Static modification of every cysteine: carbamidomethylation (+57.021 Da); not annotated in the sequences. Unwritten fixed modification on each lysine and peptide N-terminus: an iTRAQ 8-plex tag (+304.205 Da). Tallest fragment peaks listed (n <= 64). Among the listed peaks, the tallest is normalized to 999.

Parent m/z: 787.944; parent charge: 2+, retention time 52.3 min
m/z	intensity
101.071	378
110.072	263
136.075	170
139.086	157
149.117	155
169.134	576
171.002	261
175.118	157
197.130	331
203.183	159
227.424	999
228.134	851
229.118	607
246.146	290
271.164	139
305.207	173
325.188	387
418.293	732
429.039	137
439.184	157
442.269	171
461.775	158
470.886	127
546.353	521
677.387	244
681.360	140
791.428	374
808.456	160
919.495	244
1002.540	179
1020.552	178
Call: LQMNQTLPVQV
How sure: 0.99
PTMs: only the fixed ones | Elemental formula: C62[13C]7H119N18[15N]O20S | Calculated mass: 1573.8805 Da | Intensity explained: 54% | Backbone bonds with an ion: 8 of 10 | Observed mass: 1573.873 Da | Stretches of unproven order: P8-V9, Q10-V11
What each peak is:
| m/z | ion |
|---|---|
| 228.134 | y2-H2O+ |
| 418.293 | b1+ |
| 229.118 | y2-NH3+ |
| 546.353 | b2+ |
| 325.188 | int PVQ |
| 101.071 | immonium Q |
| 791.428 | b4+ |
| 246.146 | y2+ |
| 919.495 | b5+ |
| 677.387 | b3+ |
| 1002.540 | b6-H2O+ |
| 1020.552 | b6+ |
| 442.269 | y4+ |

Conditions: This sample is of Capra hircus origin. Conditions of this sample: strain: Anhui white goat; material: ovary; itraq mix: prepubertal and pubertal ovaries. Digestion protease: trypsin. Note that the instrument was Q Exactive HF.